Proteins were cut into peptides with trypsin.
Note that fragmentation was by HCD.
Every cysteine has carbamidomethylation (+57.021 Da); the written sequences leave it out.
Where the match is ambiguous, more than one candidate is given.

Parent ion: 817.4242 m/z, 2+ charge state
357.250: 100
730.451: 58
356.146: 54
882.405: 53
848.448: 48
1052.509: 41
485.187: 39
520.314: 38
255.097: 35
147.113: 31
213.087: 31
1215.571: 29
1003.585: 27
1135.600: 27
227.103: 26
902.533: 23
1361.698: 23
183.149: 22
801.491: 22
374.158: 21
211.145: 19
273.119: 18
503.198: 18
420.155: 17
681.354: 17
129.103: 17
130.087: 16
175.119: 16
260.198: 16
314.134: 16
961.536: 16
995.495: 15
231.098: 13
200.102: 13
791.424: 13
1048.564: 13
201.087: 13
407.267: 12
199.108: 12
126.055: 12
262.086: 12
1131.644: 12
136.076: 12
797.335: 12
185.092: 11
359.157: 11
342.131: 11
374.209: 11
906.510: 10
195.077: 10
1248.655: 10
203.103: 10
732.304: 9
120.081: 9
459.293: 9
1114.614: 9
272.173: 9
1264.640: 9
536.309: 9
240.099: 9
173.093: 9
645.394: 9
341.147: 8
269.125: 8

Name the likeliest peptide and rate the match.
(ac)-TETEQTTAPIYPLK
Match confidence: secure

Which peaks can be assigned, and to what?
y1-H2O	129.103
y1-NH3	130.087
immonium Y	136.076
y1	147.113
int. TA	173.093
int. PI-CO	183.149
int. TT-H2O	185.092
int. TT	203.103
int. PI	211.145
int. ET-H2O	213.087
int. ET	231.098
b2-H2O	255.097
y2	260.198
int. TEQ-H2O	341.147
b3-H2O	356.146
y3	357.250
int. TEQ	359.157
b3	374.158
int. PIY	374.209
b4-H2O	485.187
b4	503.198
y4	520.314
y6	730.451
b6	732.304
y7	801.491
y8	902.533
y9	1003.585
y10-NH3	1114.614
y10	1131.644

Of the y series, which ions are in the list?
y1, y2, y3, y4, y6, y7, y8, y9 and y10.

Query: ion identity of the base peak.
The signal at m/z 357.250 is annotated y3: the last 3 residues (PLK), charge 1+.